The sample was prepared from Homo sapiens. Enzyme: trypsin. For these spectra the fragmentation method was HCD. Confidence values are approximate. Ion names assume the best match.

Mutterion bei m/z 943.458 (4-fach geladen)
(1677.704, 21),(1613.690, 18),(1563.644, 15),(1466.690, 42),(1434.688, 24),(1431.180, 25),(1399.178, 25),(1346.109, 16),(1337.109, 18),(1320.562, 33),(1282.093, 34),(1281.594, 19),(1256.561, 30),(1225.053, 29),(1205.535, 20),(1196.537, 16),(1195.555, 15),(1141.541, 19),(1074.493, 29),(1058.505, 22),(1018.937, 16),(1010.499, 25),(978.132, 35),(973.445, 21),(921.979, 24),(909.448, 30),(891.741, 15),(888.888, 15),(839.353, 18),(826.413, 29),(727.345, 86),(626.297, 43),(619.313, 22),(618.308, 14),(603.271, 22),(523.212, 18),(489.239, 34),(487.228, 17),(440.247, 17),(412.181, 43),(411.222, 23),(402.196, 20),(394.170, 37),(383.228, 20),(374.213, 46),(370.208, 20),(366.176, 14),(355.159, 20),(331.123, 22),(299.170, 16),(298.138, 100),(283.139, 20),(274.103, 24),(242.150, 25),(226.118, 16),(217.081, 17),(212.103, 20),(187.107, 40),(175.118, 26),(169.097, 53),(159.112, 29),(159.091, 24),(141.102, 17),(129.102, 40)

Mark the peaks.
| m/z | ion |
|---|---|
| 175.118 | y1 |
| 374.213 | y3 |
| 489.239 | y4 |
| 626.297 | y5 |
| 727.345 | y6 |
| 826.413 | y7 |
| 973.445 | y8 |
| 487.228 | y8++ |
| 1074.493 | y9 |
| 1205.535 | y10 |
| 603.271 | y10++ |
| 1320.562 | y11 |
| 1677.704 | y14 |
| 839.353 | y14++ |
| 888.888 | y15++ |
| 1196.537 | y20++ |
| 1225.053 | y21++ |
| 1281.594 | y22++ |
| 1058.505 | y28+++ |
| 1195.555 | y33+++ |
| 187.107 | b2 |
| 909.448 | y8-CH4SO |
| 1010.499 | y9-CH4SO |
| 1141.541 | y10-CH4SO |
| 1256.561 | y11-CH4SO |
| 1337.109 | y23-NH3++ |
| 169.097 | b2-H2O |
| 298.138 | b3-H2O |
| 355.159 | b4-H2O |
| 412.181 | b5-H2O |
| 159.112 | a2 |
| 212.103 | internal GGP |
| 217.081 | internal SE |
| 226.118 | internal GPA |
| 242.150 | internal LQ |
| 274.103 | internal SEG |
| 283.139 | internal GGPA |
| 299.170 | internal GLQ |
| 331.123 | internal SEGG |
| 370.208 | internal AGLQ |
| 411.222 | internal PAEI |
| 159.091 | immonium W |
| 1282.093 | y22++ 13C |

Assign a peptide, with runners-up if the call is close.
{"VSEGGPAEIAGLQIGDKIMQVNGWDMTM(ox)VTHDQAR": "98%"}

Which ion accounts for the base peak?
m/z 298.138, ion b3-H2O, the first 3 residues (VSE), charge 1+ after loss of water.

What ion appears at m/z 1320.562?
The m/z 1320.562 peak is y11, meaning the last 11 residues (DMTMVTHDQAR), charge 1+.